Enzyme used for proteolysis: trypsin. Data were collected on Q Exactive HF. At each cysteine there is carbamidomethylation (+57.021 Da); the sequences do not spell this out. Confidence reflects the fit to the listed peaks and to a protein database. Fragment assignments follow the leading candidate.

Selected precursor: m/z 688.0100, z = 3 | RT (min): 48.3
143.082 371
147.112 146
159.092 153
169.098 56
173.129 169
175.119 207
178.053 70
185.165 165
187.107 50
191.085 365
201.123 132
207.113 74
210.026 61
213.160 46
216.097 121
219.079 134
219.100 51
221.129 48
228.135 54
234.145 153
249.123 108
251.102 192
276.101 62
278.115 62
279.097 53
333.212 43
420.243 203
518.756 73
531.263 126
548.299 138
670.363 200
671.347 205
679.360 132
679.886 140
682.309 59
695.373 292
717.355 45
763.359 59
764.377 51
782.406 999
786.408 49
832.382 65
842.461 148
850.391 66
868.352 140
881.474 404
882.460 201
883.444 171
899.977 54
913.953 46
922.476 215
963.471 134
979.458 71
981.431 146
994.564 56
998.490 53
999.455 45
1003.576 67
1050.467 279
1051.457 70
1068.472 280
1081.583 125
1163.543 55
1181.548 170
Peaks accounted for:
y1	147.112
y2	234.145
y3	333.212
y4	420.243
y5	548.299
y6	695.373
y7	782.406
y8	881.474
y9	994.564
b10	1068.472
b11	1181.548
b10-H2O	1050.467
b10-NH3	1051.457
b11-H2O	1163.543
internal-GYG	278.115
First choice: SM(ox)GYGEKDLALVSFQSVSK
Estimated confidence: 0.99
Mods: oxidation on M2; Elemental formula: C90H144N22O31S; Theoretical neutral mass: 2061.0089 Da; Mass error: -0.3 ppm; Intensity explained: 37%; Cleavages seen: 9 of 18; Order not fixed by the main ion series: S1-A10